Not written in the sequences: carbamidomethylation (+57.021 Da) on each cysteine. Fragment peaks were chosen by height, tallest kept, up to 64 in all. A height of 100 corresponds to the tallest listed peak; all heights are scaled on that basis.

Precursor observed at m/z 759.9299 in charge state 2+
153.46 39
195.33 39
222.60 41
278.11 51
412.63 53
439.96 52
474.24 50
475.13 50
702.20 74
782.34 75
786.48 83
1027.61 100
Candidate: YNTLLQQSPLLTK (90%)
Calculated monoisotopic mass: 1517.8453 Da; Mass error: -0.1 ppm; Intensity explained: 40%; Bonds covered: 3 of 12; Protein match: Uncharacterized protein (GSPATT00021509001, A0DXW8); Species: Paramecium tetraurelia; Precursor neutral mass: 1517.845 Da
Annotated peaks:
153.46 39 unknown
195.33 39 unknown
222.60 41 unknown
278.11 51 b2
412.63 53 unknown
439.96 52 unknown
474.24 50 b4-H2O
475.13 50 unknown
702.20 74 unknown
782.34 75 unknown
786.48 83 y7
1027.61 100 y9

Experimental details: Organism(s): Paramecium tetraurelia. Digestion enzyme: trypsin. MS/MS acquired on timsTOF Pro 2.